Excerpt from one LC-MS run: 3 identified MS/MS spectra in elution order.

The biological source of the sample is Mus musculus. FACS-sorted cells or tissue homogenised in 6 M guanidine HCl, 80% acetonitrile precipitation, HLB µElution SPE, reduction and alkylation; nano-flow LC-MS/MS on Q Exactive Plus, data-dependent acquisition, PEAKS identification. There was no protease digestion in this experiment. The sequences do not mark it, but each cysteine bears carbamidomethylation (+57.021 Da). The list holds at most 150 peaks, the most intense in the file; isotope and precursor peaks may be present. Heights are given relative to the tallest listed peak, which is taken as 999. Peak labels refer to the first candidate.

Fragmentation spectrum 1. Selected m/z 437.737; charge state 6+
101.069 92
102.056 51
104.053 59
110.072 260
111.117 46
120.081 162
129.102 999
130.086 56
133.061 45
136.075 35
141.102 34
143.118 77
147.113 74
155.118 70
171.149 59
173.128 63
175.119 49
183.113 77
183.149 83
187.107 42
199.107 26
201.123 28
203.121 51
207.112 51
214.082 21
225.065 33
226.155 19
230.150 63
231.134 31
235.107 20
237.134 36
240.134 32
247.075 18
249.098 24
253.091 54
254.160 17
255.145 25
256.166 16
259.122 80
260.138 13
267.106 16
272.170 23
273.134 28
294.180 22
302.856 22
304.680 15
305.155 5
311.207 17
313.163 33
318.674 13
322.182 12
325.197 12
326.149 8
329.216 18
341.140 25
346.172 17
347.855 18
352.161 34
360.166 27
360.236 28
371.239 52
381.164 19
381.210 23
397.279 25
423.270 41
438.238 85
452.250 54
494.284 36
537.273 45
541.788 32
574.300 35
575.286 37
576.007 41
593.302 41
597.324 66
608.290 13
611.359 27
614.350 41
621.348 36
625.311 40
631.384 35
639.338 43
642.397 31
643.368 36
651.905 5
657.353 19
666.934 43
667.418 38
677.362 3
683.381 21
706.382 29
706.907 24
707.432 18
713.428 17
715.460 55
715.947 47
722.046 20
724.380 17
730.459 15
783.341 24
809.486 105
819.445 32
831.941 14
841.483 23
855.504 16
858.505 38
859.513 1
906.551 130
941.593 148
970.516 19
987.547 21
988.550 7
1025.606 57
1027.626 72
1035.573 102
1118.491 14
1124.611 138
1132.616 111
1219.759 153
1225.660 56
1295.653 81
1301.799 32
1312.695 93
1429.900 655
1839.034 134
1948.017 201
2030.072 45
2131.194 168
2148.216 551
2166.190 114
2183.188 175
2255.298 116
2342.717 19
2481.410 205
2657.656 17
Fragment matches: 133.061 = y1 | 631.384 = y5 | 730.459 = y6 | 858.505 = y7 | 987.547 = y8 | 494.284 = y8 2+ | 1124.611 = y9 | 1225.660 = y10 | 1312.695 = y11 | 706.382 = y12 2+ | 1948.017 = y17 | 230.150 = b2 | 329.216 = b3 | 575.286 = b5 | 614.350 = y5-NH3 | 713.428 = y6-NH3 | 841.483 = y7-NH3 | 970.516 = y8-NH3 | 1295.653 = y11-NH3 | 2030.072 = y18-NH3 | 311.207 = b3-H2O | 101.069 = immonium Q | 102.056 = immonium E | 104.053 = immonium M | 110.072 = immonium H | 859.513 = y7 M+1 | 988.550 = y8 M+1
Proposed peptides:
1. TKVMDVHDGKVVSTHEQVLRTKN (confidence 0.99)
Modified residues: none

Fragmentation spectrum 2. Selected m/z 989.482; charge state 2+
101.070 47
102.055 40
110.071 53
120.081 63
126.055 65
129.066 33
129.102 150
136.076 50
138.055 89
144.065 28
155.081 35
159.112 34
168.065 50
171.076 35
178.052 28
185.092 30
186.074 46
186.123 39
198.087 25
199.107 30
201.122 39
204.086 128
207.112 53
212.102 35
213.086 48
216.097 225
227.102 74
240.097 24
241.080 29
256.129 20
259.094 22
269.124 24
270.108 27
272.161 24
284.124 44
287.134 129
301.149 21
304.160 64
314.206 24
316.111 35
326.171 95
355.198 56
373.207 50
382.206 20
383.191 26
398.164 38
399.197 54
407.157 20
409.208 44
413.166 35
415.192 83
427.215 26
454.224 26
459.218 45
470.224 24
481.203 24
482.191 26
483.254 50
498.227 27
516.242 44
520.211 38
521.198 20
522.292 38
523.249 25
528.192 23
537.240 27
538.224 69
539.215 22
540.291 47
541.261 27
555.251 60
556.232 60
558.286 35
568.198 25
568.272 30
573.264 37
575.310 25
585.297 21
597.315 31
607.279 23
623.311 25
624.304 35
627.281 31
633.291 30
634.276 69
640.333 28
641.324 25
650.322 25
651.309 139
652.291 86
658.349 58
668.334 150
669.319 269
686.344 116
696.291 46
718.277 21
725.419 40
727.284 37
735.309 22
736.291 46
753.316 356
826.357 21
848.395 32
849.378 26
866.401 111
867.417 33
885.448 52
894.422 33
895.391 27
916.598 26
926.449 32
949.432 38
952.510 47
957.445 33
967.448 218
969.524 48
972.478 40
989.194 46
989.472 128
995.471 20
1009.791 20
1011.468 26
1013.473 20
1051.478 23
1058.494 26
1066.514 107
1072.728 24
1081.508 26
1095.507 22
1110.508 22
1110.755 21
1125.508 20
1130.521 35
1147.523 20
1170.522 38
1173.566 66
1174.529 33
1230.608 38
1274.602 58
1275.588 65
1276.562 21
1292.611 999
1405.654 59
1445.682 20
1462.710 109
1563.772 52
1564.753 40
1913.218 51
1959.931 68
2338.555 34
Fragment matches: 568.198 = y5 | 696.291 = y6 | 753.316 = y7 | 866.401 = y8 | 967.448 = y9 | 1066.514 = y10 | 1292.611 = y12 | 1462.710 = y14 | 1563.772 = y15 | 216.097 = b2 | 287.134 = b3 | 415.192 = b4 | 516.242 = b5 | 573.264 = b6 | 686.344 = b7 | 102.055 = y1-H2O | 735.309 = y7-H2O | 736.291 = y7-NH3 | 848.395 = y8-H2O | 849.378 = y8-NH3 | 949.432 = y9-H2O | 1274.602 = y12-H2O | 1275.588 = y12-NH3 | 1445.682 = y14-NH3 | 198.087 = b2-H2O | 269.124 = b3-H2O | 270.108 = b3-NH3 | 398.164 = b4-NH3 | 498.227 = b5-H2O | 555.251 = b6-H2O | 556.232 = b6-NH3 | 668.334 = b7-H2O | 669.319 = b7-NH3 | 894.422 = b9-H2O | 658.349 = a7 | 989.472 = prec 2+ | 186.123 = internal GK | 199.107 = internal PE-CO | 201.122 = internal VT | 227.102 = internal PE | 272.161 = internal TGL | 301.149 = internal AQT | 314.206 = internal VTI | 326.171 = internal PEV | 427.215 = internal PEVT | 101.070 = immonium Q
Proposed peptides:
1. TNAQTGLPEVTIGKCSSNT (confidence 0.99)
Modified residues: only the fixed ones; Protein: BPI fold-containing family A member 2 (Bpifa2, P07743)

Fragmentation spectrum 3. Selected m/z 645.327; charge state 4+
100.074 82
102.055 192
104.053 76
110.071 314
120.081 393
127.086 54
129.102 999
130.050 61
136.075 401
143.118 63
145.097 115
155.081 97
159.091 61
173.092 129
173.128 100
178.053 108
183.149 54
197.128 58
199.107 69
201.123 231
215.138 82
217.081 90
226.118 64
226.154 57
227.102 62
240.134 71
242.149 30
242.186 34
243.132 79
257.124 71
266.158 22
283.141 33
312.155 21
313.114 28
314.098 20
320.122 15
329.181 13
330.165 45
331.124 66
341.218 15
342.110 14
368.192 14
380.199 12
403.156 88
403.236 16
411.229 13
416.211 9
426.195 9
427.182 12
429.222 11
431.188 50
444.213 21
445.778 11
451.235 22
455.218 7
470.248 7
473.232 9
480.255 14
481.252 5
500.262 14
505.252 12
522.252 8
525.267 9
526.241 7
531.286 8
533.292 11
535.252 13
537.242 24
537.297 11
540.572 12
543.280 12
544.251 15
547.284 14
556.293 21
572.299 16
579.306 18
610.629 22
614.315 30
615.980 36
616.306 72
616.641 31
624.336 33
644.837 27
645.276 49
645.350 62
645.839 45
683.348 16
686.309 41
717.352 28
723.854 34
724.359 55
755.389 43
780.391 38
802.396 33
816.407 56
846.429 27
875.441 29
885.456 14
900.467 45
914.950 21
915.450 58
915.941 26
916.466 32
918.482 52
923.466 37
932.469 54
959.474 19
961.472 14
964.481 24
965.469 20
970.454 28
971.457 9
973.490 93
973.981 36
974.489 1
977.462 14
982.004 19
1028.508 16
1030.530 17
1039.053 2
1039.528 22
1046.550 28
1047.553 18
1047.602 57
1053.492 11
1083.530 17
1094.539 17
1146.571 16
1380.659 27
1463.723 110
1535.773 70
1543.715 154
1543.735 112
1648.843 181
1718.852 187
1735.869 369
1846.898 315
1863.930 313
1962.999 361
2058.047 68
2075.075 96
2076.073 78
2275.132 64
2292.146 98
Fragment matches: 918.482 = y7 | 624.336 = y10 2+ | 1463.723 = y12 | 1648.843 = y14 | 1735.869 = y15 | 1863.930 = y16 | 932.469 = y16 2+ | 1962.999 = y17 | 982.004 = y17 2+ | 2292.146 = y20 | 1146.571 = y20 2+ | 173.092 = b2 | 451.235 = y7-NH3 2+ | 723.854 = y12-NH3 2+ | 816.407 = y14-NH3 2+ | 1718.852 = y15-NH3 | 1846.898 = y16-NH3 | 923.466 = y16-H2O 2+ | 973.490 = y17-NH3 2+ | 2275.132 = y20-NH3 | 155.081 = b2-H2O | 970.454 = b10-NH3 | 145.097 = a2 | 312.155 = internal SEL-H2O | 313.114 = internal NSE-H2O | 330.165 = internal SEL | 331.124 = internal NSE | 341.218 = internal LVQ | 102.055 = immonium E | 104.053 = immonium M | 724.359 = y12-NH3 2+ M+1 | 971.457 = b10-NH3 M+1
Proposed peptides:
1. ATNSELVQSGKSEISELRRTMQN (confidence 0.90)
Modified residues: none